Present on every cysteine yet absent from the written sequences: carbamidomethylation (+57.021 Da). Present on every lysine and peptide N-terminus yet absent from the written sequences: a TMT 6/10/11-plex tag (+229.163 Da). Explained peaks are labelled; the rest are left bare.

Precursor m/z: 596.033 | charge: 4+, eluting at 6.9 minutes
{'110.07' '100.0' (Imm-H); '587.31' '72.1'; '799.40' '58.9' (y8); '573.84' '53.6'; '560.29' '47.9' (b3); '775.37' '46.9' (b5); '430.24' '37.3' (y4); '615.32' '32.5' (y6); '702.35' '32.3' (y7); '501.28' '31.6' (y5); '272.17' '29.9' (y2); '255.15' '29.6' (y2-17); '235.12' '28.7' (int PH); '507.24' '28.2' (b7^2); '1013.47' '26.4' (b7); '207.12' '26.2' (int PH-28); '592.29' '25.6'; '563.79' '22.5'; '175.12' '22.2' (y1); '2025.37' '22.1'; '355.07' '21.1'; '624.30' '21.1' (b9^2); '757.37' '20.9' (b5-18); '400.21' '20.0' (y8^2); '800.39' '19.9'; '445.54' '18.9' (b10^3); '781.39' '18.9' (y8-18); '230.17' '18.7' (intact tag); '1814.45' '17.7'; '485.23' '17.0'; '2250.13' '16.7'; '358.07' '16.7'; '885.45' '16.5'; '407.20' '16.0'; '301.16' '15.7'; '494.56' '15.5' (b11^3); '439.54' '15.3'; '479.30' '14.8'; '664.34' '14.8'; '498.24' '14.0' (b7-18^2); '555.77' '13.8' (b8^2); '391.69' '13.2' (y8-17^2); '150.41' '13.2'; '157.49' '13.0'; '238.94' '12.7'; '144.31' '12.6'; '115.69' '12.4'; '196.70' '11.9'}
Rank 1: SQDSQHTPHSM(+15.99)TPSNASAPR
Reliability: confident, 99%
Runners-up: n/a
Modified residues: oxidation on M11
Theoretical neutral mass: 2380.1029 Da
Cleavages seen: 14 of 19
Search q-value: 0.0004
From protein: B-cell CLL/lymphoma 9 protein (BCL9, A0A1D5PQ44)
Protein positions: 133-152
Organism: Gallus gallus

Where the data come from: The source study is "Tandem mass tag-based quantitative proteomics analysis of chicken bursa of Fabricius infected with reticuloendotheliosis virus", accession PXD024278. Material from Gallus gallus was analysed. Conditions of this sample: strain: specific-pathogen-free chicken; material: bursa of Fabricius; fraction: 5. Proteins were subjected to digestion with trypsin. Acquisition: HCD on Q Exactive Plus.